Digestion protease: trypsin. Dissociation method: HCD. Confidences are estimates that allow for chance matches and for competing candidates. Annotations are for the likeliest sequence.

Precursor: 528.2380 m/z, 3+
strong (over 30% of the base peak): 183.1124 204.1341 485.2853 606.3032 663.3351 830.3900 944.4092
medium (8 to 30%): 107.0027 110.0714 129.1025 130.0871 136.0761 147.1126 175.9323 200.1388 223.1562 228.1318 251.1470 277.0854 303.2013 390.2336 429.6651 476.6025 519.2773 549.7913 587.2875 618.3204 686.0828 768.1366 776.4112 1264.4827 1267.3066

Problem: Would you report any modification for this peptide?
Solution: Yes, this peptide carries oxidation on M1.

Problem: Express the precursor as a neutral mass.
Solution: Multiplying (m/z − 1.00728) by 3 gives a neutral mass of 1581.692 Da.

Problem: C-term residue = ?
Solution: Lysine [K].

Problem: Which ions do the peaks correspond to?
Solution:
147.1126  y1 +K
204.1341  y2 +G
303.2013  y3 +V
390.2336  y4 +S
519.2773  y5 +E
606.3032  y6 +S
663.3351  y7 +G
776.4112  y8 +L
277.0854  b2 +M[Oxidation]E
129.1025  y1-H2O
130.0871  y1-NH3

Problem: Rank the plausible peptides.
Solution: M[Oxidation]ENSNTNLGSESVGK, 0.99

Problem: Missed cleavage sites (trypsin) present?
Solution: No, none.

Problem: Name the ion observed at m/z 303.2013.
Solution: For m/z 303.2013, the assignment is y3: the last 3 residues (VGK), charge 1+.

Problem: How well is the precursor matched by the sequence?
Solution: By calculation the m/z is 528.2386, which means an error of -1.2 ppm.

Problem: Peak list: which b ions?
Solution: b2.